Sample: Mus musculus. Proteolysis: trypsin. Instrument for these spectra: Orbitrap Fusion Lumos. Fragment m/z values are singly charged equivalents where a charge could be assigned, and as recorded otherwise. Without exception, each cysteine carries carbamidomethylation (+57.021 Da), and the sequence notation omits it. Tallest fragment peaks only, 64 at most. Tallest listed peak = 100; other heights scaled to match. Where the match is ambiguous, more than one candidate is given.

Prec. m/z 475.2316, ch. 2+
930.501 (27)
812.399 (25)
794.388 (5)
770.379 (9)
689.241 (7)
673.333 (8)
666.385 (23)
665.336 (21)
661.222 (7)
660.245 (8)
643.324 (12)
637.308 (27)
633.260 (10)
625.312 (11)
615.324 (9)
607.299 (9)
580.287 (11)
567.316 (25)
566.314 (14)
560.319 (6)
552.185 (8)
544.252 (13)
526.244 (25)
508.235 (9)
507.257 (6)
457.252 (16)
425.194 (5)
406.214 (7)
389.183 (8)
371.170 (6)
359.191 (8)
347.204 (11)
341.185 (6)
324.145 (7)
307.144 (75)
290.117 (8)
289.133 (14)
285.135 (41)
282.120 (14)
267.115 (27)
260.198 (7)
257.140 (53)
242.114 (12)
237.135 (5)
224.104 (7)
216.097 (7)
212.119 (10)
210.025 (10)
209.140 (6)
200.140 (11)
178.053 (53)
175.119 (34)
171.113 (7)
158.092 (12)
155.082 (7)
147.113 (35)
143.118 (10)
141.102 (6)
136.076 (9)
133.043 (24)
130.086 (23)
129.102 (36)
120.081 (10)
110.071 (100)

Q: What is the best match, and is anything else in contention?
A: HFGTTVCK - confident, 99%

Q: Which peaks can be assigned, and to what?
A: 147.113 is y1 +K, 307.144 is y2 +C, 406.214 is y3 +V, 507.257 is y4 +T, 665.336 is y6 +GT, 812.399 is y7 +F, 285.135 is b2 +HF, 544.252 is b5 +GTT, 643.324 is b6 +V, 129.102 is y1-H2O, 130.086 is y1-NH3, 289.133 is y2-H2O, 290.117 is y2-NH3, 389.183 is y3-NH3, 794.388 is y7-H2O, 324.145 is b3-H2O, 425.194 is b4-H2O, 526.244 is b5-H2O, 625.312 is b6-H2O, 257.140 is a2, 615.324 is a6, 359.191 is internal GTTV, 110.071 is H immonium, 120.081 is F immonium, 133.043 is C(cam) immonium

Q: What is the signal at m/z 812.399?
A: The peak at m/z 812.399 belongs to y7, i.e. the last 7 residues (FGTTVCK), charge 1+.